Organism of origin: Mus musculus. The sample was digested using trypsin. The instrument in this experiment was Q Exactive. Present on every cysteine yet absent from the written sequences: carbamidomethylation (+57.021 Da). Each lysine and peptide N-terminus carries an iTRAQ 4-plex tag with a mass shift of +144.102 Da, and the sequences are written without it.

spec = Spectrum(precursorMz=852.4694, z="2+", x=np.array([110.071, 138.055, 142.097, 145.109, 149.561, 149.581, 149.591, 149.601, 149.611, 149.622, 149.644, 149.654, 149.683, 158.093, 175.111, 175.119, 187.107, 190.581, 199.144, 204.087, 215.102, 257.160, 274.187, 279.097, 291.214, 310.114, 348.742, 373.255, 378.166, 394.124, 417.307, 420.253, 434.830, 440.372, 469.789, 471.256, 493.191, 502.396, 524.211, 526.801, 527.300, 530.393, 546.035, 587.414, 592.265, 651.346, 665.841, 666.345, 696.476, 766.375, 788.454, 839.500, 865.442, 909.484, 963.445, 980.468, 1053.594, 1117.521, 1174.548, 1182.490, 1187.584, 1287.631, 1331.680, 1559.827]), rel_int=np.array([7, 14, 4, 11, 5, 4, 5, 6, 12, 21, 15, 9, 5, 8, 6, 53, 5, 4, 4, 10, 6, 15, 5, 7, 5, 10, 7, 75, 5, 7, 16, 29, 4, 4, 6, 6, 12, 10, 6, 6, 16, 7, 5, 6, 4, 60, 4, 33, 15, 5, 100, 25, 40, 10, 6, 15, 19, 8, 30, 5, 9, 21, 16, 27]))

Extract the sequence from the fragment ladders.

The precursor is at m/z 852.4694, its charge is 2+, and its neutral mass is 1702.924 Da.

The y ladder begins at 19.018 (water plus a proton) and is read from the C-terminus:
y1 175.119: +156.101 = R
y2 274.187: +99.068 = V
y3 373.255: +99.068 = V
y5 651.346: +278.091 = possibly D + Y, or F + M, or M + M(+15.99)
y6 766.375: +115.029 = D
y7 865.442: +99.067 = V
y8 980.468: +115.026 = D
y9 1117.521: +137.053 = H
y10 1174.548: +57.027 = G
y11 1287.631: +113.083 = L/I
Taking the last y ion from MH+ leaves 416.30 = K(+144.10) with the terminal +144.10

b series (read from the N-terminus; start 1.007, a proton):
b1 417.307: +416.300 = K(+144.10) with the terminal +144.10
b2 530.393: +113.086 = L/I
b3 587.414: +57.021 = G
b5 839.500: +252.086 = possibly D + H
b7 1053.594: +214.094 = possibly D + V
b9 1331.680: +278.086 = possibly D + Y, or M + M(+15.99)
MH+ - H2O - last b ion: 354.24 = residues not identified by this step

These steps get as far as KLGHDVD<278.086>VVR, leaving the gaps open. L stands for leucine or isoleucine, which have the same mass.

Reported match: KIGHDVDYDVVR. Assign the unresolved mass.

- YD: calculated 278.090, observed 278.086
Total: 1702.925 Da calculated, 1702.924 Da from the precursor.

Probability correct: 99%
Fragment matches: 175.119 = y1 | 274.187 = y2 | 373.255 = y3 | 651.346 = y5 | 766.375 = y6 | 865.442 = y7 | 980.468 = y8 | 1117.521 = y9 | 1174.548 = y10 | 1287.631 = y11 | 417.307 = b1 | 530.393 = b2 | 587.414 = b3 | 839.500 = b5 | 469.789 = b6^2 | 1053.594 = b7 | 527.300 = b7^2 | 1331.680 = b9 | 666.345 = b9^2 | 158.093 = y1-NH3 | 257.160 = y2-NH3 | 471.256 = y4-NH3 | 963.445 = y8-NH3 | 502.396 = a2 | 187.107 = int DV-CO | 199.144 = int VV | 215.102 = int DV | 279.097 = int DY | 310.114 = int GHD | 378.166 = int VDY | 394.124 = int DYD | 493.191 = int DVDY | 110.071 = imm(H) | 145.109 = intact tag